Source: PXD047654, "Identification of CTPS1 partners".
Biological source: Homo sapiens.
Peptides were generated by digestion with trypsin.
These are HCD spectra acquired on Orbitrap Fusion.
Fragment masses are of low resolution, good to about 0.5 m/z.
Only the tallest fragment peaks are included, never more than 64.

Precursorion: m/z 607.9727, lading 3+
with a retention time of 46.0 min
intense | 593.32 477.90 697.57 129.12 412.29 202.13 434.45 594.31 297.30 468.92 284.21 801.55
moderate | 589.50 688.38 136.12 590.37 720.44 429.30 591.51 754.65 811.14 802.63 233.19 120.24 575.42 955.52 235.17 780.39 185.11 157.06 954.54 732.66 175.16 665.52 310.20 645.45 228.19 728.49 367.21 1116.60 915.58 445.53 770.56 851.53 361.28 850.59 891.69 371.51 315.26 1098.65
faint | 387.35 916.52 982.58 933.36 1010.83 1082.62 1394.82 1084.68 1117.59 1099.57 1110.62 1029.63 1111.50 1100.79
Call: SNLNPDAKEFIPGEKY
Certainty: 99%
Calculated mass: 1820.8945 Da
Error: +1.0 ppm
Backbone bonds with an ion: 8 of 15
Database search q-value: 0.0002
Protein match: Polyadenylate-binding protein-interacting protein 2B (PAIP2B, Q9ULR5)
Taxon: Homo sapiens
Ion assignments:
310.20,y2+
593.32,y5+
982.58,y8+
1110.62,y9+
697.57,y12++
754.65,y13++
811.14,y14++
202.13,b2+
315.26,b3+
429.30,b4+
1116.60,b10+
185.11,b2-NH3+
1098.65,b10-H2O+
297.30,y5++ or b3-H2O+
688.38,y6-H2O+ or y12-H2O++
120.24,imm F
136.12,imm Y
594.31,y5+ M+1
1117.59,b10+ M+1